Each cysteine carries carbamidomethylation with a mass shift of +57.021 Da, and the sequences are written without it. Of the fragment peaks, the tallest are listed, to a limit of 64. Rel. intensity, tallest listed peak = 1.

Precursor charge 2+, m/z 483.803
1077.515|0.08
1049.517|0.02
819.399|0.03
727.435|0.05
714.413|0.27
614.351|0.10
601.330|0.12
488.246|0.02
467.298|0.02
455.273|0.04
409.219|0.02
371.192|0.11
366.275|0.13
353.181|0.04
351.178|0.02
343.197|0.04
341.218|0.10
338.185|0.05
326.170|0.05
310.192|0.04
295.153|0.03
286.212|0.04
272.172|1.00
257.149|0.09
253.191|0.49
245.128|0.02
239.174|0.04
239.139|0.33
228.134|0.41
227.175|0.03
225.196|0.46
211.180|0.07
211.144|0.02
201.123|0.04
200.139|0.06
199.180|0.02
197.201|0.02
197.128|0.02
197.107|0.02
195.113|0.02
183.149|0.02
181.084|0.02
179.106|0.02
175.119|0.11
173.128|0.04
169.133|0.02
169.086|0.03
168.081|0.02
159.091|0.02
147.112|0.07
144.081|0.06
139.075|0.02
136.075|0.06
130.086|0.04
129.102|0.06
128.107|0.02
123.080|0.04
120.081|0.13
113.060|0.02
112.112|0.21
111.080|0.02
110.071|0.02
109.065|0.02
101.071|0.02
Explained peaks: 175.119 (y1 +R); 272.172 (y2 +P); 488.246 (y4 +TD); 601.330 (y5 +L); 714.413 (y6 +I); 253.191 (b2 +[Delta:H(2)C(2)]-LL); 366.275 (b3 +I); 112.112 (a1); 225.196 (a2); 199.180 (int LI-CO); 227.175 (int LI)
Sequences that fit:
#1 [Delta:H(2)C(2)]-LLILTDPR (85%)
#2 other (15%)
Mods: an acetaldehyde adduct on the N-terminus; Calculated mass: 965.5910 Da; Cleavages seen: 5 of 7; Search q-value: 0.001; Observed mass: 965.591 Da

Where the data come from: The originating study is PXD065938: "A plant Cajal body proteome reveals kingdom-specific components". The sample was obtained from Nicotiana benthamiana. Protein cleavage by trypsin. Charge deconvolution was applied to those fragments whose charge was readable.